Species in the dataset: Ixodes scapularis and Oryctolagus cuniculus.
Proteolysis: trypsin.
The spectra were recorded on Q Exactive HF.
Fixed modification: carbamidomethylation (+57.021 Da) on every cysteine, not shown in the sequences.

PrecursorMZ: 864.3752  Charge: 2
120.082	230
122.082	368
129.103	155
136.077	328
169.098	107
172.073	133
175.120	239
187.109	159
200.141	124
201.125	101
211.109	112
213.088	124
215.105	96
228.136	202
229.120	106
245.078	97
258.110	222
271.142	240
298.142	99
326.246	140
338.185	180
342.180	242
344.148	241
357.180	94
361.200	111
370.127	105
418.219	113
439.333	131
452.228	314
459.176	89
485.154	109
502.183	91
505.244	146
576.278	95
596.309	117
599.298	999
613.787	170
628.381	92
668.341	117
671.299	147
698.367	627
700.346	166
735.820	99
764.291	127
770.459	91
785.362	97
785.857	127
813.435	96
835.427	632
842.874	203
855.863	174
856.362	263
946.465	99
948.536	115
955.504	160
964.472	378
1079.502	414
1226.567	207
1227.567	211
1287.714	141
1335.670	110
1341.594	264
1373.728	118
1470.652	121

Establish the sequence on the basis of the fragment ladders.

The precursor ion (m/z 864.3752, charge 2+) has a neutral mass of 1726.736 Da.

Take water plus a proton (19.018) as the start and read the y series from the C-terminus:
y1 175.120: +156.102 = R
y2 338.185: +163.065 = Y
y3 452.228: +114.043 = N
y4 599.298: +147.070 = F
y5 698.367: +99.069 = V
y6 835.427: +137.060 = H
y7 964.472: +129.045 = E
y8 1079.502: +115.030 = D
y9 1226.567: +147.065 = F
y10 1341.594: +115.027 = D
y11 1470.652: +129.058 = E
Delta mass, final y ion to intact peptide (MH+): 257.09 = a gap that could be C(+57.02) + P, or E + Q

b-ion ladder, read starting at the N-terminus, from a single proton (1.007):
b2 258.110: +257.103 = a gap that could be A + W, or C(+57.02) + P, or E + Q
b4 502.183: +244.073 = a gap that could be D + E, or M(+15.99) + P

Combined: [257.103]EDFDEHVFNYR. These steps give only the mass of each gap.

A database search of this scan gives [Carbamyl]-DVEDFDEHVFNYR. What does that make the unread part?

[Carbamyl]-DV accounts for the 257.103 gap (calc. 257.101).
Whole peptide: calculated 1726.722 Da, measured 1726.736.

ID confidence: very likely, 85%
Labelled peaks: 120.082 [imm(F)], 136.077 [imm(Y)], 175.120 [y1], 201.125 [VE-28 internal], 211.109 [VE-18 internal], 229.120 [VE internal], 245.078 [ED internal], 258.110 [b2], 338.185 [y2], 344.148 [VED internal], 418.219 [y6(2+)], 452.228 [y3], 502.183 [b4], 599.298 [y4], 613.787 [y9(2+)], 671.299 [y10(2+)], 698.367 [y5], 735.820 [y11(2+)], 785.362 [y12(2+)], 785.857 [y12(2+) iso1], 835.427 [y6], 855.863 [p-17(2+)], 856.362 [p-17(2+) iso1], 946.465 [y7-18], 964.472 [y7], 1079.502 [y8], 1226.567 [y9], 1227.567 [y9 iso1], 1341.594 [y10], 1470.652 [y11]